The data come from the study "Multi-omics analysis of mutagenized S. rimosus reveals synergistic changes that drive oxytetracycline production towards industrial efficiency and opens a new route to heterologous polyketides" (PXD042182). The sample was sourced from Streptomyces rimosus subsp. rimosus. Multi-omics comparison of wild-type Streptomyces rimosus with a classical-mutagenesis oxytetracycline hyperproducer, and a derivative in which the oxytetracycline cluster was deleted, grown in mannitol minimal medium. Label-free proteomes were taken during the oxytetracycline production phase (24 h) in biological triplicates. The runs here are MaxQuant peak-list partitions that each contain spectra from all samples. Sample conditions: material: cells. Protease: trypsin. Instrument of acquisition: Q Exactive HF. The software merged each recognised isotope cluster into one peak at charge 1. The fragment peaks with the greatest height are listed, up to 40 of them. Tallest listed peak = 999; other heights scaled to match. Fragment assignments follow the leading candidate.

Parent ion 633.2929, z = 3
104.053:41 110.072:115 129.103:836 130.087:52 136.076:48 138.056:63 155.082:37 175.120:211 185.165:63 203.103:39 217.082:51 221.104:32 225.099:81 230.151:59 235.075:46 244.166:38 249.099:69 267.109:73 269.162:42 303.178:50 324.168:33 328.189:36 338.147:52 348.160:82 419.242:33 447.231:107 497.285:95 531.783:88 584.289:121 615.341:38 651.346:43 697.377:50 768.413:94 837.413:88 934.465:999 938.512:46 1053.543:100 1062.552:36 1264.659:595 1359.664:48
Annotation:
| m/z | ion |
|---|---|
| 175.120 | y1 |
| 584.289 | y5 |
| 110.072 | immonium H |
| 447.231 | y4 |
| 1053.543 | y10 |
| 768.413 | y7 |
| 267.109 | b2 |
| 249.099 | b2-H2O |
| 338.147 | b3 |
| 697.377 | y6 |
| 938.512 | y9 |
| 104.053 | immonium M |
Plausible peptides:
#1 EHAMGSTMN(deam)GIALHGNTR | high, 98%
Elemental formula: C76H124N26O27S2
Monoisotopic mass: 1896.8571 Da
Matched intensity: 22%
Organism: Streptomyces rimosus